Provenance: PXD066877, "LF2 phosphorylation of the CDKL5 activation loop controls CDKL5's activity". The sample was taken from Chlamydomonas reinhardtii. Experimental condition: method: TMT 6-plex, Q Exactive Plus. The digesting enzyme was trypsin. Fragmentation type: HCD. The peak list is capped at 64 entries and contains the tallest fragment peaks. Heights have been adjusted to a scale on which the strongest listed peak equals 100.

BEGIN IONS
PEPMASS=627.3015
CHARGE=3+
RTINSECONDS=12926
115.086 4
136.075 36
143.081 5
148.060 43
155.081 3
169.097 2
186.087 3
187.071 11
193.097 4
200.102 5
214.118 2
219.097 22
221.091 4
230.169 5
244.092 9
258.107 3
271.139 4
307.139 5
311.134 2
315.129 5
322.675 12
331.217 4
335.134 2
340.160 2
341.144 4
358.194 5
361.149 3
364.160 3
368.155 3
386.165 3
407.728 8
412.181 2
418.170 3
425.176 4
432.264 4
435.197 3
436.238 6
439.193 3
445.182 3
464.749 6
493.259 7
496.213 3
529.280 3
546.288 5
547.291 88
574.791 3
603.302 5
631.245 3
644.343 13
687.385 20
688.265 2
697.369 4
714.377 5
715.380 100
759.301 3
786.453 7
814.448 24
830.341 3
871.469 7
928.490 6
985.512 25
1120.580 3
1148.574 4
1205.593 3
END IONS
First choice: [TMT6plex]-TTDPAVGGGYGAGEGAAAE (0.99)
Modifications: a TMT 6/10/11-plex tag on the N-terminus; Formula: C76[13C]4H123N20[15N]O31; Calculated monoisotopic mass: 1878.8798 Da; Precursor mass error: +1.5 ppm; Explained intensity: 80%; Bonds covered: 13 of 18; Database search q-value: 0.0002; Neutral mass: 1878.883 Da
Interpreted peaks: 715.380 is b(5), 547.291 is b(3), 148.060 is y(1), 136.075 is imm. Y, 985.512 is b(9), 814.448 is b(6), 219.097 is y(2), 687.385 is a(5), 644.343 is b(4), 187.071 is internal GE, 244.092 is internal GEG, 871.469 is b(7), 786.453 is a(6), 928.490 is b(8), 200.102 is internal GAA, 315.129 is internal GAGE, 230.169 is intact tag, 143.081 is internal AA, 432.264 is b(2), 1148.574 is b(10), 193.097 is internal GY-CO, 271.139 is internal VGGG, 331.217 is b(1), 221.091 is internal GY, 697.369 is b(5)-H2O, 115.086 is internal AA-CO, 258.107 is internal AGE, 186.087 is internal GAG, 1205.593 is b(11), 529.280 is b(3)-H2O, 1120.580 is a(10), 335.134 is internal GGGY, 214.118 is internal VGG, 169.097 is internal PA